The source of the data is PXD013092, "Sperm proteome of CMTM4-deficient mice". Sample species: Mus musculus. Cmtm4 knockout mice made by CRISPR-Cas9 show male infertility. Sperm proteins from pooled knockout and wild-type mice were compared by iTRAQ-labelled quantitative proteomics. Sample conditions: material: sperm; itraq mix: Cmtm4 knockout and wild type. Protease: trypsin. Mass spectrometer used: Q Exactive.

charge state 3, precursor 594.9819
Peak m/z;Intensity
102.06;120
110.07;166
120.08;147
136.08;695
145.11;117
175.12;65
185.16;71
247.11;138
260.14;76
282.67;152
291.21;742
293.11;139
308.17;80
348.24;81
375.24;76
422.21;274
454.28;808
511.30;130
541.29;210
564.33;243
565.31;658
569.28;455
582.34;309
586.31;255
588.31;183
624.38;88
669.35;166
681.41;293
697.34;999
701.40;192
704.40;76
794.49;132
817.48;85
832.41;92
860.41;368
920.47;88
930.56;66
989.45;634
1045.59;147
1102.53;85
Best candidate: [iTRAQ4plex]-YNFQYELVQYK[iTRAQ4plex]
Reliability: firm
Alternative assignments: none in contention
Formula: C80[13C]6H123N17[15N]2O22; Share of listed intensity explained: 78%; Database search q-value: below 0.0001; From protein: UDP-glucose:glycoprotein glucosyltransferase 1 (Uggt1, Q6P5E4); Residues: 1310-1320; Protein's organism: Mus musculus; Measured neutral mass: 1781.924 Da
Fragment matches:
ion	m/z
immonium E	102.06
immonium F	120.08
immonium Y	136.08
intact tag	145.11
y(1)	291.21
internal YE	293.11
b(1)	308.17
b(2)	422.21
y(2)	454.28
a(3)	541.29
y(3)-H2O	564.33
y(3)-NH3	565.31
b(3)	569.28
y(3)	582.34
a(4)	669.35
y(4)	681.41
b(4)	697.34
y(5)	794.49
a(5)	832.41
b(5)	860.41
b(6)	989.45
b(7)	1102.53